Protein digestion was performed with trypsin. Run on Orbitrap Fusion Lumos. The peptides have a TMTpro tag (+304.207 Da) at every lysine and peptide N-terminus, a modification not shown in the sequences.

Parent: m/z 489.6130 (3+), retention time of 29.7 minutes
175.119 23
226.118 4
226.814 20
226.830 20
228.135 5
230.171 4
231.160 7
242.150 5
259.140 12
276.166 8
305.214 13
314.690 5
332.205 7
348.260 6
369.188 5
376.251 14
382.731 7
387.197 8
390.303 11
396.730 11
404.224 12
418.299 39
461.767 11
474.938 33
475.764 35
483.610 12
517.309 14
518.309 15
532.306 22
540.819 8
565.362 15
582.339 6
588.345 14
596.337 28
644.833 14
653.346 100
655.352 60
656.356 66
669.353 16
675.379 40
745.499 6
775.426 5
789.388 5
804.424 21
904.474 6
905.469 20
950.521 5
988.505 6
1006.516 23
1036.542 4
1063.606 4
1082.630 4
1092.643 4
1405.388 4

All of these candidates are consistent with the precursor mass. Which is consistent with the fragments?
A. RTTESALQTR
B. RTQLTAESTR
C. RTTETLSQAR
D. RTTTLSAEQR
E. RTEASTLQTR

Choice A, RTTESALQTR.

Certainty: 0.99
Ions assigned: y_1 (175.12), b_1++ (231.16), y_2-NH3 (259.14), y_2 (276.17), cleaved tag (305.21), b_3++ (332.21), y_3-NH3 (387.20), b_4++ (396.73), y_3 (404.22), b_6++ (475.76), p-H2O+++ (483.61), y_4 (517.31), b_7++ (532.31), y_5 (588.35), b_8++ (596.34), y_6 (675.38), b_4-NH3 (775.43), y_7 (804.42), y_8 (905.47), b_6 (950.52), y_9-H2O (988.51), y_9 (1006.52), b_7 (1063.61)